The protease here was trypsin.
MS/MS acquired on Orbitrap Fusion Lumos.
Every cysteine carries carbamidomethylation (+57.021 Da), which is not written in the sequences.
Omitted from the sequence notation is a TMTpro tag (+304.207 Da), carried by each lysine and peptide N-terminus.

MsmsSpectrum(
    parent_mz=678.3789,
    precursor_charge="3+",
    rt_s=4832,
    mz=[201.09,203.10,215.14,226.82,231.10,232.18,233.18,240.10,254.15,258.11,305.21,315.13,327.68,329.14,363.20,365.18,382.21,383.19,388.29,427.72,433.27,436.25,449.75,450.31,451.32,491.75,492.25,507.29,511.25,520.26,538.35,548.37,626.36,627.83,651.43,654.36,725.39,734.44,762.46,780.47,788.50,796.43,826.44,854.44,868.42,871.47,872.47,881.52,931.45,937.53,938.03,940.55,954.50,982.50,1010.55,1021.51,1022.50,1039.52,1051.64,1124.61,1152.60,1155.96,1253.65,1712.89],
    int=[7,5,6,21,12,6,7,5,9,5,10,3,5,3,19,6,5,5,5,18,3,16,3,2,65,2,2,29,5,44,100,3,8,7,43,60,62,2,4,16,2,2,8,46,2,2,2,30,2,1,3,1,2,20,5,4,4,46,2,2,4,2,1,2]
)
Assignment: MAFAEQGITELSK, probability 0.99
Mods: only the fixed ones
Precursor mass error: -0.6 ppm
Matched intensity: 75%
Backbone bonds with an ion: 12 of 12
Precursor neutral mass: 2032.115 Da
Stretches of unproven order: none
Annotated peaks: {"201.09": "int AE", "203.10": "int TE-CO", "215.14": "int IT", "231.10": "int TE", "240.10": "int EQ-H2O", "258.11": "int EQ", "305.21": "tag ion", "315.13": "int EQG", "329.14": "int AEQ", "436.25": "b1", "451.32": "y1", "507.29": "b2", "538.35": "y2", "626.36": "a3", "651.43": "y3", "654.36": "b3", "725.39": "b4", "762.46": "y4-H2O", "780.47": "y4", "826.44": "a5", "854.44": "b5", "881.52": "y5", "954.50": "a6", "982.50": "b6", "1021.51": "b7-H2O", "1039.52": "b7", "1051.64": "y7", "1124.61": "a8", "1152.60": "b8", "1253.65": "b9"}